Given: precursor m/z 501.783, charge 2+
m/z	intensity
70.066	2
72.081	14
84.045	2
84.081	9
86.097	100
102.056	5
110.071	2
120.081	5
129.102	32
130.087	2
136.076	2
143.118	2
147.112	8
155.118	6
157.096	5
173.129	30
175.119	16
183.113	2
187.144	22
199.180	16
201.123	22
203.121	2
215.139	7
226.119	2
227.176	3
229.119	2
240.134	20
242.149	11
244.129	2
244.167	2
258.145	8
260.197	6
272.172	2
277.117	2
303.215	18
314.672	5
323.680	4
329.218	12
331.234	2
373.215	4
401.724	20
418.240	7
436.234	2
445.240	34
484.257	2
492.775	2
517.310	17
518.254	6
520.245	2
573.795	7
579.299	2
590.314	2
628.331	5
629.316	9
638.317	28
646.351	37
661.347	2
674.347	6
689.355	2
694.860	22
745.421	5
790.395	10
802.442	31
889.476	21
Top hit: LSGVEVDRK - almost certain, 99%
Backbone bonds with an ion: 8 of 8
Protein match: Large ribosomal subunit protein bL20 (rplT, Q0RFA0)
Position in protein: 85-93
Taxon: Frankia alni
Neutral mass: 1001.551 Da
Order not shown by the fragments: none
Identified fragments: 72.08 immonium V; 84.05 immonium E-H2O; 84.08 immonium K-NH3; 86.10 immonium L/I; 102.06 immonium E; 129.10 y1-H2O; 130.09 y1-NH3; 147.11 y1; 157.10 internal GV; 173.13 a2; 183.11 b2-H2O; 201.12 b2; 226.12 internal SGV-H2O; 229.12 internal VE; 240.13 b3-H2O; 244.13 internal SGV; 258.15 b3; 303.22 y2; 314.67 y5-H2O(2+); 323.68 y5(2+); 373.22 y6(2+); 401.72 y7(2+); 418.24 y3; 436.23 y8-H2O(2+); 445.24 y8(2+); 492.78 precursor-H2O(2+); 517.31 y4; 646.35 y5; 745.42 y6; 802.44 y7; 889.48 y8

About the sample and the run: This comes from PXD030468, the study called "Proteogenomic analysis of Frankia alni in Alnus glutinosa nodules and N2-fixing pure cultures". The sample was obtained from Frankia alni. The sample: strain: ACN14a. The proteins were cleaved with trypsin. Tandem mass spectra were obtained on Q Exactive HF.